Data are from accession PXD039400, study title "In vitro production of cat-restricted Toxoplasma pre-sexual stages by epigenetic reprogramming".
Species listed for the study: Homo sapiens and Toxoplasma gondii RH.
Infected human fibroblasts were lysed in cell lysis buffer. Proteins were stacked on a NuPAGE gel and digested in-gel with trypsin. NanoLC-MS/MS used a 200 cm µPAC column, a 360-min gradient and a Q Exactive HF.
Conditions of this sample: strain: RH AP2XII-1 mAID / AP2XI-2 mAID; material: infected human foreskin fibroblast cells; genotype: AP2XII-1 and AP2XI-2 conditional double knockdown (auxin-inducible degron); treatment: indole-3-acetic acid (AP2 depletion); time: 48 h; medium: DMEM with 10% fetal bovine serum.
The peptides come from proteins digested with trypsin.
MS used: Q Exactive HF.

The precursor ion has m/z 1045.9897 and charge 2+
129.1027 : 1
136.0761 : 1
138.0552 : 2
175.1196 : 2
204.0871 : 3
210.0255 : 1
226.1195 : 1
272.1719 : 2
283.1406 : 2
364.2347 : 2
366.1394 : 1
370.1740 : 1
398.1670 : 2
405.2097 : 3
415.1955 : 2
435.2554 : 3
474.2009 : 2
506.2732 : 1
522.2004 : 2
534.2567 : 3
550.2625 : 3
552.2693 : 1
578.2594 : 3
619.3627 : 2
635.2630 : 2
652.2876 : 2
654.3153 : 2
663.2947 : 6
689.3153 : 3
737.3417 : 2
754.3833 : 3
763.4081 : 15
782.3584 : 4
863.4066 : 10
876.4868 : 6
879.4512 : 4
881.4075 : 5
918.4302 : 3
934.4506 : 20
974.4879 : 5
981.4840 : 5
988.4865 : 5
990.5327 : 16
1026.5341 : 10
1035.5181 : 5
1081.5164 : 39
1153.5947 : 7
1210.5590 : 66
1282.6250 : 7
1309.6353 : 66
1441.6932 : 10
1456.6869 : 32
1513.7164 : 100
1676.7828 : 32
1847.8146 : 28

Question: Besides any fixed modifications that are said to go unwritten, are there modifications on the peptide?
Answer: The answer is no.

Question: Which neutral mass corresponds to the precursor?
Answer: Subtract 1.00728 from the m/z and multiply the result by 2: 2089.965 Da.

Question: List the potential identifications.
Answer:
1. DKGNYGFVEFATVEETER (confidence 0.99)

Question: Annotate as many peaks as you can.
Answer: 136.0761 (Y immonium), 175.1196 (y1), 226.1195 (b2-H2O), 283.1406 (b3-H2O), 398.1670 (b4-NH3), 405.2097 (y3), 415.1955 (b4), 534.2567 (y4), 550.2625 (a5), 578.2594 (b5), 663.2947 (y5), 782.3584 (b7), 863.4066 (y7), 881.4075 (b8), 934.4506 (y8), 988.4865 (y17 2+), 1081.5164 (y9), 1210.5590 (y10), 1309.6353 (y11), 1456.6869 (y12), 1513.7164 (y13), 1676.7828 (y14), 1847.8146 (y16)

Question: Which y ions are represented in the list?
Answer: y1, y3, y4, y5, y7, y8, y9, y10, y11, y12, y13, y14, y16 and y17.

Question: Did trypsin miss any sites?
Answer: Missed cleavages: 1; C-terminal to K2.

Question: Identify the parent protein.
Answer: Splicing factor U2AF family SnRNP auxilary factor large subunit, RRM domain-containing protein (BN1205_010950, A0A125YLP2, Toxoplasma gondii), residues 315 to 332.